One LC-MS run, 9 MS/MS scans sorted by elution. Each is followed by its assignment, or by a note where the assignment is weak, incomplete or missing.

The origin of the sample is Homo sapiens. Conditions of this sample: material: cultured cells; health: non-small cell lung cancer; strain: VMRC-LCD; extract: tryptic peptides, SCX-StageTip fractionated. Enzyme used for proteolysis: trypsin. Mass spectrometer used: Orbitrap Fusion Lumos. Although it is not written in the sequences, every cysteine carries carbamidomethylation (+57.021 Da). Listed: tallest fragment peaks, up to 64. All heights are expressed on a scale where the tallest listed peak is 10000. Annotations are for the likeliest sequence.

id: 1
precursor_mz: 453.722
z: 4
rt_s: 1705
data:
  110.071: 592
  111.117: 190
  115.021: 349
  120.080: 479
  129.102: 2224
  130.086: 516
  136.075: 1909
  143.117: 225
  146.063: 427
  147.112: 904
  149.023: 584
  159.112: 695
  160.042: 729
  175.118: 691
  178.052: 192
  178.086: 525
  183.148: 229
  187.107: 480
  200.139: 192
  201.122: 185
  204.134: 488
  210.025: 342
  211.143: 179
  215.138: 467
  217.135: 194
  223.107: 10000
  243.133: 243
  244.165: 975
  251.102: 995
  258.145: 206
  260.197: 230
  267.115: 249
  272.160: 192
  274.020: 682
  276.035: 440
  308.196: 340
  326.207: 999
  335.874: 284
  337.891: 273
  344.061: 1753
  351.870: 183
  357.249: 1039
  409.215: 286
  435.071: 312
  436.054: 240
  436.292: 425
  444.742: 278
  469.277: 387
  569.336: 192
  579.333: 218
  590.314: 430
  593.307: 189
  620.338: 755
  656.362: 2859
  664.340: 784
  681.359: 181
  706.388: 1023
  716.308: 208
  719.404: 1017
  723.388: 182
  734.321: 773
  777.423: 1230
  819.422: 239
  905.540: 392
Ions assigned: 147.11 is y_1; 260.20 is y_2; 357.25 is y_3; 777.42 is y_7; 129.10 is y_1-H2O; 130.09 is y_1-NH3; 120.08 is imm F
Best candidate: QSTQVMAASMSAFDPLK 90%

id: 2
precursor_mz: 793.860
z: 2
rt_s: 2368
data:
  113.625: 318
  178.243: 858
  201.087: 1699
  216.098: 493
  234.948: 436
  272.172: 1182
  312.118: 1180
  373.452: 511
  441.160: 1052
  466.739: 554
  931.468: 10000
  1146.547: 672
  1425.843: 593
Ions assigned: 272.17 is y_2; 931.47 is y_8; 1146.55 is y_10; 312.12 is b_3; 441.16 is b_4; 201.09 is int EA; 216.10 is int SQ
Best candidate: [-17.0265]-QEAESQPCTSTLPR 90%

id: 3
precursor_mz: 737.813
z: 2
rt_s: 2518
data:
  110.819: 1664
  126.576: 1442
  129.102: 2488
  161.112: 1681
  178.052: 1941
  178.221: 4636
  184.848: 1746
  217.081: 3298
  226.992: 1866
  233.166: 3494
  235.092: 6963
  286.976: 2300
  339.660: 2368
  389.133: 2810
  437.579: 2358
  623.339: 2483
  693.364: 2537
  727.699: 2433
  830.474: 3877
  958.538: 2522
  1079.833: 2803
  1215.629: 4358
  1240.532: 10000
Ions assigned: 235.09 is y_2; 623.34 is b_6; 1240.53 is b_13; 217.08 is y_2-H2O; 389.13 is y_4-H2O
Best candidate: VPSPLEGSEGDGDTD 60%

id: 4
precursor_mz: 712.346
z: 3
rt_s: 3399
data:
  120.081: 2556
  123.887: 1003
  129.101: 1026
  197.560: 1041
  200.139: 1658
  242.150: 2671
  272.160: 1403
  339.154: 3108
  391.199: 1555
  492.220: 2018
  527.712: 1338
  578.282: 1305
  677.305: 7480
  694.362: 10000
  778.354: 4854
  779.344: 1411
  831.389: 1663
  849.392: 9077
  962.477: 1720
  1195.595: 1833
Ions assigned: 677.31 is y_6; 339.15 is y_6²⁺; 778.35 is y_7; 849.39 is y_8; 962.48 is y_9; 242.15 is b_2; 831.39 is y_8-H2O; 272.16 is int SAL
Best candidate: IQCTLQDVGSALATPCSSAR 90%

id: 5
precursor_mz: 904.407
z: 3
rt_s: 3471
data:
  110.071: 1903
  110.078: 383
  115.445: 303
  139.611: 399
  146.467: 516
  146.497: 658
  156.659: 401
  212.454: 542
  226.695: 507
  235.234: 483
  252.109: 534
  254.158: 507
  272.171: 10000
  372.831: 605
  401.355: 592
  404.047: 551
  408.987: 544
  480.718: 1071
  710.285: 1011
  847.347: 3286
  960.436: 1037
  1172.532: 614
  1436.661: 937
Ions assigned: 272.17 is y_2; 1436.66 is y_13; 252.11 is b_2; 710.29 is b_6; 847.35 is b_7; 960.44 is b_8; 480.72 is b_8²⁺; 110.07 is imm H
Best candidate: HNNDTQHIWESDSNEFSVIADPR 90%

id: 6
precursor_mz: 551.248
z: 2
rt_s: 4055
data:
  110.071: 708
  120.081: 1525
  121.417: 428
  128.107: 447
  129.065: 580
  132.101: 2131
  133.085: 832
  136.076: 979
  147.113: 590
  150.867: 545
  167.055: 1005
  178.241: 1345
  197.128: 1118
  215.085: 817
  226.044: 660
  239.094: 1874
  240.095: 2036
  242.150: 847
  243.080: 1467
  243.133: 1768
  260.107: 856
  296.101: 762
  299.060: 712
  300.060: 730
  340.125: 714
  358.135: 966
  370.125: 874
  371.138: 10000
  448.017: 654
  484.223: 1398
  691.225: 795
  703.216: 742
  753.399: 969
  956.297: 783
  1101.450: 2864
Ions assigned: 132.10 is y_1; 243.08 is b_2; 371.14 is b_3; 484.22 is b_4; 242.15 is y_2-H2O; 243.13 is y_2-NH3; 215.09 is a_2; 358.14 is int DGGQ
Best candidate: [-17.0265]-QMQLEDGGQL 90%

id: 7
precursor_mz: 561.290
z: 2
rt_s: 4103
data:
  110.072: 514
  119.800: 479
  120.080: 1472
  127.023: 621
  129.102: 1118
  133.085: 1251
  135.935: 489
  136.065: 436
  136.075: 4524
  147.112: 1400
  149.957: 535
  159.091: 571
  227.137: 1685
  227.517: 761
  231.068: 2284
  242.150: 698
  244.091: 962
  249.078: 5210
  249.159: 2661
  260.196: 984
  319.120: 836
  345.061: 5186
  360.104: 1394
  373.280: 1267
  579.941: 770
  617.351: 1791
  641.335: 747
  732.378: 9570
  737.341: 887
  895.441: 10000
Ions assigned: 147.11 is y_1; 260.20 is y_2; 373.28 is y_3; 617.35 is y_5; 732.38 is y_6; 895.44 is y_7; 227.14 is b_2; 129.10 is y_1-H2O; 360.10 is int DED; 136.08 is imm Y
Best candidate: [+42.0106]-ALYDEDLLK 99%

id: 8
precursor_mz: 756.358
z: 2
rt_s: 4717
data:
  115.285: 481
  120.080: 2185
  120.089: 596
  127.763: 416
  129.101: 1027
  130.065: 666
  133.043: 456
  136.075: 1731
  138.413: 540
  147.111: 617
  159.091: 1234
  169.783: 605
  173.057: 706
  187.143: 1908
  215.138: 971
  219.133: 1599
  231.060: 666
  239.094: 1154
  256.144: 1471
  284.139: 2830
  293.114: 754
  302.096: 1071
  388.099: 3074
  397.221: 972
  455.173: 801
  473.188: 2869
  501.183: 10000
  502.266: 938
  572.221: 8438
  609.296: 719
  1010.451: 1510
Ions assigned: 219.13 is y_2; 502.27 is y_4; 215.14 is b_2; 1010.45 is b_8; 187.14 is a_2; 133.04 is imm C(cam); 136.08 is imm Y; 159.09 is imm W
Best candidate: TLYETCIEPWLS 90%

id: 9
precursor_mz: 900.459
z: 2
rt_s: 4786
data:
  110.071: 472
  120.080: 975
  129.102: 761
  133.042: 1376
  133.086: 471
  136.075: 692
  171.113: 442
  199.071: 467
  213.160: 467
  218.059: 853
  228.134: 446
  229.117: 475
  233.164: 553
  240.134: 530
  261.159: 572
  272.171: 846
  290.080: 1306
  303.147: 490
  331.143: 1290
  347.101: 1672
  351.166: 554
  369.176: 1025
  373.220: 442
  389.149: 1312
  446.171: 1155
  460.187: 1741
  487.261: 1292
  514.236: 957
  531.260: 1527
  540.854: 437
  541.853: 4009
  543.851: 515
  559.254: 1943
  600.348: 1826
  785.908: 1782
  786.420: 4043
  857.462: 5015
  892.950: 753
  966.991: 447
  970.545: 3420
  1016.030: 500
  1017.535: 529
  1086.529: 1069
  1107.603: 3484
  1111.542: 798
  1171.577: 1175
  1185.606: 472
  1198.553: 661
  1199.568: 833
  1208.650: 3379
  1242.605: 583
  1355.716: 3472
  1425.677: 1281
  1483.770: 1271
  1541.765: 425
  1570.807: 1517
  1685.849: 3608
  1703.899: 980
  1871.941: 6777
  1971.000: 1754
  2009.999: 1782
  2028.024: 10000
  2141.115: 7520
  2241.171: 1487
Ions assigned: 272.17 is y_2; 290.08 is b_2; 389.15 is b_3; 460.19 is b_4; 559.25 is b_5; 487.26 is y_9-H2O²⁺; 133.04 is a_1; 531.26 is a_5; 110.07 is imm H; 120.08 is imm F
Best candidate: CEVAVHITDVASFVPR 90%